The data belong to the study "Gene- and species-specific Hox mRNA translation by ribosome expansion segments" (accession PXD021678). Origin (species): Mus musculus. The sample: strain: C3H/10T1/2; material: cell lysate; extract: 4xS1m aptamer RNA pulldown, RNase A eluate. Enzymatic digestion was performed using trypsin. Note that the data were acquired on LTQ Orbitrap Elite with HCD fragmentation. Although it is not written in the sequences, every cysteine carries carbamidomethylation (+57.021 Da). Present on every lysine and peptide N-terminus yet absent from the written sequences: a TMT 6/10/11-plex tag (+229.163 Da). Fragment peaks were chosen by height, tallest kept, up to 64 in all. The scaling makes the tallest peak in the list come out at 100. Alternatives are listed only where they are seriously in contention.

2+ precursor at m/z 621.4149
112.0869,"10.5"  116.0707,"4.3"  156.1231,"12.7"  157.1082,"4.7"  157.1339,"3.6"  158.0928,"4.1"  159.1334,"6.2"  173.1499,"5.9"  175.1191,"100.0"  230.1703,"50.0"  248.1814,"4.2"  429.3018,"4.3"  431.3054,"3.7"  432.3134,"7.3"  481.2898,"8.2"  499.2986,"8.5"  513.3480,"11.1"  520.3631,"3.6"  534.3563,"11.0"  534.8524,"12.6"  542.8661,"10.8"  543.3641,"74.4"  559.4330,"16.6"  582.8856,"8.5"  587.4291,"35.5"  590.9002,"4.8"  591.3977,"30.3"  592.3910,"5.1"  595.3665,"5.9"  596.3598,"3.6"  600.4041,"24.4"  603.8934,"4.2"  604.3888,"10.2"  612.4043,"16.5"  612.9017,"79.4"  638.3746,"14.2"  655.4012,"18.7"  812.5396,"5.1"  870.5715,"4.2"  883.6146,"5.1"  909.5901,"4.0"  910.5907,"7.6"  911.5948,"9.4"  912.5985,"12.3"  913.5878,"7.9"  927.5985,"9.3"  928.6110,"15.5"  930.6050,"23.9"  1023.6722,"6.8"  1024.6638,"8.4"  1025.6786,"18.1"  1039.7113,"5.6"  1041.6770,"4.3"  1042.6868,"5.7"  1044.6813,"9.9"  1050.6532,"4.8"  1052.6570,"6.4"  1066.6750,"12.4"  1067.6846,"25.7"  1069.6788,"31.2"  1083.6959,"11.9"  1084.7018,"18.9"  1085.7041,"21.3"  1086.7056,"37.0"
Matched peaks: {"175.1191": "y_1", "655.4012": "y_6", "587.4291": "b_1", "812.5396": "b_4", "534.3563": "b_6++", "157.1082": "y_1-H2O", "158.0928": "y_1-NH3", "638.3746": "y_6-NH3", "559.4330": "a_1", "612.4043": "parent-H2O++", "612.9017": "parent-NH3++", "481.2898": "PAGVR internal", "112.0869": "immonium R-NH3", "230.1703": "whole tag"}
First choice: KPAGVRR (very likely, 90%)
Molecular formula: C49[13C]8H102N16[15N]2O12 | Protein match: Histone H1.2 (H1-2, P15864) | Protein positions: 27-33 | Taxon: Mus musculus | Order not shown by the fragments: P2-G4, V5-R6